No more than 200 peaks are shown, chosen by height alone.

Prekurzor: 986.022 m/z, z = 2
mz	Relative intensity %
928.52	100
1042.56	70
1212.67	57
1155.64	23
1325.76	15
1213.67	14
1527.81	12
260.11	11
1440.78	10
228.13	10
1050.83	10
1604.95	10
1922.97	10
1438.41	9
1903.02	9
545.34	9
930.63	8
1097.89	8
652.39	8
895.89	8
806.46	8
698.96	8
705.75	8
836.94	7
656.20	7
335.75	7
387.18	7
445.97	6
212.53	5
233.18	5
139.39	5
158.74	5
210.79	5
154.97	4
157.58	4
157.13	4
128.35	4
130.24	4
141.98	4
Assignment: AIMQSDLGLNPNTAGTVIR
Conf.: probable, 90%
Mods: none
Calculated mass: 1970.0255 Da
Explained intensity: 65%
Bond coverage: 8 of 18
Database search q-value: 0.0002
Protein: Ribosome-recycling factor (frr, A0A2K8UCN4)
Residues: 81-99
Taxon: Candidatus Thiodictyon
Precursor neutral mass: 1970.029 Da
Marked peaks: a2 157.13 | internal LN 228.13 | internal MQ 260.11 | y5 545.34 | y9 928.52 | y10 1042.56 | y11 1155.64 | y12 1212.67 | y12 isotope 1213.67 | y13 1325.76 | y14 1440.78 | y15 1527.81

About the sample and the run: Origin (species): Candidatus Thiodictyon syntrophicum str. Cad16. Cell pellets lysed in sodium deoxycholate, sonicated, digested with iST kit; nanoLC C18 column, Q Exactive DDA, label-free quantification with MaxQuant. Sample details: strain: Cad16T; genome: GCA_002813775.1; material: cells from in situ dialysis bag culture; medium: autotrophic Pfennig's medium II; setting: Lake Cadagno chemocline, in situ. Digestion protease: trypsin. Fragmentation: HCD; instrument: Q Exactive.